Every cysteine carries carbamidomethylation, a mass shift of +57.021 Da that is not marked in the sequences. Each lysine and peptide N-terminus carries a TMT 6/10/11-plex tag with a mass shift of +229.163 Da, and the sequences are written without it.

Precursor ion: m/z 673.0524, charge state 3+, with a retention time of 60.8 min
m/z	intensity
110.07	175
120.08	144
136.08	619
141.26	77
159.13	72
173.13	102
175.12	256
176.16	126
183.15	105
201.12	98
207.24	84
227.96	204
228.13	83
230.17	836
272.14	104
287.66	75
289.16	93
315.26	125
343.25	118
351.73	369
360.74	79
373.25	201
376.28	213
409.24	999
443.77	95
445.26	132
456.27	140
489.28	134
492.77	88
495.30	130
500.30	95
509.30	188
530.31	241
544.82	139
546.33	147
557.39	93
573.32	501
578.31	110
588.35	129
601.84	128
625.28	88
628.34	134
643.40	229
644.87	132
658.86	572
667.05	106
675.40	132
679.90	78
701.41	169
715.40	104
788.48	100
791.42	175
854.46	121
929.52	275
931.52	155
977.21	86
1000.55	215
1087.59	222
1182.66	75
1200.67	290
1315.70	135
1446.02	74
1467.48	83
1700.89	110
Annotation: y1 = 175.12, y3 = 289.16, y5 = 489.28, y6 = 588.35, y10 = 929.52, y11 = 1000.55, y12 = 1087.59, y13 = 1200.67, y14 = 1315.70, b2²⁺ = 351.73, b3²⁺ = 409.24, b5²⁺ = 509.30, b6²⁺ = 544.82, b8²⁺ = 601.84, b9²⁺ = 658.86, b10²⁺ = 715.40, y3-NH3 = 272.14, y13-H2O = 1182.66, b5-H2O²⁺ = 500.30, parent-H2O³⁺ = 667.05, internal LGG = 228.13, whole tag = 230.17
Candidate peptides:
- KDDLSAGGNLVSLGGR | 0.99
Formula: C80[13C]8H151N23[15N]2O28; Monoisotopic mass: 2016.1369 Da; Precursor error: -0.8 ppm; Matched intensity: 47%; Residues whose order the peaks leave open: K1-D2, S12-L13

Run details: The sample was obtained from Drosophila melanogaster. The sample: material: embryos; time: 18-24 h after egg laying; extract: anti-HA immunoprecipitation; mixed conditions: BRWD3-HA IP and Oregon-R control IP, 3 replicates each. Cleavage enzyme: trypsin. The instrument in this experiment was Orbitrap Fusion; ions were fragmented by HCD.